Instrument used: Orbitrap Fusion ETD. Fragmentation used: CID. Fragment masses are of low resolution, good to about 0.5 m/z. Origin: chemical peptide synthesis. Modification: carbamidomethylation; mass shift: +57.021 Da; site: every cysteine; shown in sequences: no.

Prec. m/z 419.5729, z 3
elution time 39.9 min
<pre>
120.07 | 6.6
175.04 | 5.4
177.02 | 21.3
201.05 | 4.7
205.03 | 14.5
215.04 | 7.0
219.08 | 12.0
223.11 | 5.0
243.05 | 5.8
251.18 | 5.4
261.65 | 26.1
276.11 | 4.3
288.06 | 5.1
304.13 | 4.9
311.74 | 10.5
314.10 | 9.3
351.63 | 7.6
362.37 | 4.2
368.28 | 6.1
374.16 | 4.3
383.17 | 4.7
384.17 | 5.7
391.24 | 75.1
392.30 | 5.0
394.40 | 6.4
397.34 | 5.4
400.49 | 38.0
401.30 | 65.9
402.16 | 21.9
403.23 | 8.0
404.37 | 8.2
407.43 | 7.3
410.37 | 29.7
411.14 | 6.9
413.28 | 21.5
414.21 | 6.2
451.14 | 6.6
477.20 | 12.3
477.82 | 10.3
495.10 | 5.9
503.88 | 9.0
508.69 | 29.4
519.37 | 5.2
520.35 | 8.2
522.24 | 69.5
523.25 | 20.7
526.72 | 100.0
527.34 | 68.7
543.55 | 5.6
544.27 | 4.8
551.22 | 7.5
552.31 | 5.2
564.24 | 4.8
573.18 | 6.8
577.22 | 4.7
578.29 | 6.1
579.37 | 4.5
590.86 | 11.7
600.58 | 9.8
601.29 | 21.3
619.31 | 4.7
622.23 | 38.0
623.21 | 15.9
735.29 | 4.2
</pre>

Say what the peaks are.
175.04 [y1] | 219.08 [b3(2+)] | 223.11 [a2] | 251.18 [b2] | 261.65 [y4(2+)] | 288.06 [y2] | 311.74 [b5(2+)] | 503.88 [y8(2+)] | 522.24 [y4] | 523.25 [y4+i] | 551.22 [b4] | 622.23 [b5] | 623.21 [b5+i] | 735.29 [b6]

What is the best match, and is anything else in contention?
HIWNALPHLR [98%]

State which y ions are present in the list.
y1, y2, y4 and y8.